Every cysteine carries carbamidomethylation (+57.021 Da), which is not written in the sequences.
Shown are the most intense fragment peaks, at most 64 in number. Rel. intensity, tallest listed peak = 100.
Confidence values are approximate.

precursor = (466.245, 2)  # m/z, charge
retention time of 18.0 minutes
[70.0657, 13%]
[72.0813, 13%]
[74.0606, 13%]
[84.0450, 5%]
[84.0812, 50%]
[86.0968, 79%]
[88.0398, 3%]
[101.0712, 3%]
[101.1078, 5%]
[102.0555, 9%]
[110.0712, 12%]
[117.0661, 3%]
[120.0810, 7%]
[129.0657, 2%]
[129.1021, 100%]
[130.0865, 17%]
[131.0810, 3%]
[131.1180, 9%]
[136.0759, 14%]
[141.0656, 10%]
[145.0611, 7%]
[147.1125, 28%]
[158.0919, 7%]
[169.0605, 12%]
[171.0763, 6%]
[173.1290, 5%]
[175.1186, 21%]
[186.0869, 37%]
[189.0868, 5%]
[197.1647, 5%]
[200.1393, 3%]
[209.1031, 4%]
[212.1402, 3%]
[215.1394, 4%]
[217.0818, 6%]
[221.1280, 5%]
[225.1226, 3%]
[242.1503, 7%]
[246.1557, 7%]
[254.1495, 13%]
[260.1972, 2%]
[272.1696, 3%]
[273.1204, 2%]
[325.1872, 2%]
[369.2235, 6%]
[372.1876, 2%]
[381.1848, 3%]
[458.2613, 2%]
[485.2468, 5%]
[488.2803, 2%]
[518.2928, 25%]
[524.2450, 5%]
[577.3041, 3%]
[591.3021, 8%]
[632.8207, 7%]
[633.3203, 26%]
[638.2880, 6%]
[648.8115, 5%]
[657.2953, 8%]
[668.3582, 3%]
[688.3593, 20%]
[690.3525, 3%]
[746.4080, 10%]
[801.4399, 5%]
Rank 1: ANLDGTNVK (very strong)
PTMs: none
Elemental formula: C38H66N12O15
Calculated mass: 930.4771 Da
Share of listed intensity explained: 60%
Bond coverage: 4 of 8
Precursor neutral mass: 930.475 Da
Annotated peaks:
[70.0657, 13%] n/a
[72.0813, 13%] immonium V
[74.0606, 13%] immonium T
[84.0450, 5%] n/a
[84.0812, 50%] immonium K-NH3
[86.0968, 79%] immonium L/I
[88.0398, 3%] immonium D
[101.0712, 3%] n/a
[101.1078, 5%] immonium K
[102.0555, 9%] n/a
[110.0712, 12%] n/a
[117.0661, 3%] n/a
[120.0810, 7%] n/a
[129.0657, 2%] n/a
[129.1021, 100%] y1-H2O
[130.0865, 17%] y1-NH3
[131.0810, 3%] n/a
[131.1180, 9%] n/a
[136.0759, 14%] n/a
[141.0656, 10%] n/a
[145.0611, 7%] n/a
[147.1125, 28%] y1
[158.0919, 7%] a2
[169.0605, 12%] b2-NH3
[171.0763, 6%] n/a
[173.1290, 5%] n/a
[175.1186, 21%] n/a
[186.0869, 37%] b2
[189.0868, 5%] n/a
[197.1647, 5%] n/a
[200.1393, 3%] n/a
[209.1031, 4%] n/a
[212.1402, 3%] n/a
[215.1394, 4%] n/a
[217.0818, 6%] n/a
[221.1280, 5%] n/a
[225.1226, 3%] n/a
[242.1503, 7%] n/a
[246.1557, 7%] n/a
[254.1495, 13%] n/a
[260.1972, 2%] n/a
[272.1696, 3%] n/a
[273.1204, 2%] int. GTN
[325.1872, 2%] n/a
[369.2235, 6%] n/a
[372.1876, 2%] int. GTNV
[381.1848, 3%] n/a
[458.2613, 2%] n/a
[485.2468, 5%] n/a
[488.2803, 2%] n/a
[518.2928, 25%] y5
[524.2450, 5%] n/a
[577.3041, 3%] n/a
[591.3021, 8%] n/a
[632.8207, 7%] n/a
[633.3203, 26%] y6
[638.2880, 6%] n/a
[648.8115, 5%] n/a
[657.2953, 8%] n/a
[668.3582, 3%] n/a
[688.3593, 20%] n/a
[690.3525, 3%] n/a
[746.4080, 10%] y7
[801.4399, 5%] n/a

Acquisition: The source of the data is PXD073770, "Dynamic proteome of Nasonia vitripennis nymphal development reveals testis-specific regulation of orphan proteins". The analysed material came from Nasonia vitripennis. The enzyme used for digestion was trypsin. Mass spectrometer used: Q Exactive HF.